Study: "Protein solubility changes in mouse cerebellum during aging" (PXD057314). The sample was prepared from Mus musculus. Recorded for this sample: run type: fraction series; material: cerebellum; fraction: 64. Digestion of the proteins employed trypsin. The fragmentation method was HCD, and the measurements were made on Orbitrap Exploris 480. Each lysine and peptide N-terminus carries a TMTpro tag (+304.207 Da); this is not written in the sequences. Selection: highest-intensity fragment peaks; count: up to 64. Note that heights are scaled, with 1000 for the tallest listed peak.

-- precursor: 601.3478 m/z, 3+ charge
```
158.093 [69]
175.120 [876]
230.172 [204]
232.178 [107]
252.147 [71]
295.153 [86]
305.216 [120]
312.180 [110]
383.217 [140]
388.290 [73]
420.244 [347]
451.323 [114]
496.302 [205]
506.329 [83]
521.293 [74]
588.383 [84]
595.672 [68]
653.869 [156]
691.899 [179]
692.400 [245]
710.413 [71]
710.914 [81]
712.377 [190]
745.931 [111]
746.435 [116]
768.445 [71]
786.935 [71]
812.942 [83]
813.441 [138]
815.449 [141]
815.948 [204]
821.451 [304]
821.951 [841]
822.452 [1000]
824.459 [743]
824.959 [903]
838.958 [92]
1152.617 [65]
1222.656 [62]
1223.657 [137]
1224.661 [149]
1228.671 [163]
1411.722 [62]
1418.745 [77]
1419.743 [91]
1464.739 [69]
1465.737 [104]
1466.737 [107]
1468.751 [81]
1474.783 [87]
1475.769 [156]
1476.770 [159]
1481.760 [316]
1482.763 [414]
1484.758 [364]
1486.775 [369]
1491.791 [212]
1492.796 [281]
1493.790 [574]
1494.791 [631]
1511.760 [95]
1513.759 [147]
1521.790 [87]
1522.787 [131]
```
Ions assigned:
  175.12 y1 +R
  312.18 y2 +H
  383.22 y3 +A
  496.30 y4 +I
  712.38 y6 +SE
  691.90 y9²⁺ +THK
  420.24 b1 +D
  521.29 b2 +T
  653.87 b6²⁺
  710.41 b7²⁺ +I
  745.93 b8²⁺ +A
  158.09 y1-NH3
  295.15 y2-NH3
  595.67 parent-NH3³⁺
  305.22 tag ion
  692.40 y9²⁺ iso1
  710.91 b7²⁺ iso1
  746.44 b8²⁺ iso1
Ranked matches:
#1 DTHKSEIAHR	almost certain
Mods: only the fixed ones
Chemical formula: C65[13C]14H130N20[15N]4O23
Error: +6.9 ppm
Explained intensity: 24%
Cleavages seen: 7 of 9
Protein's organism: Bos taurus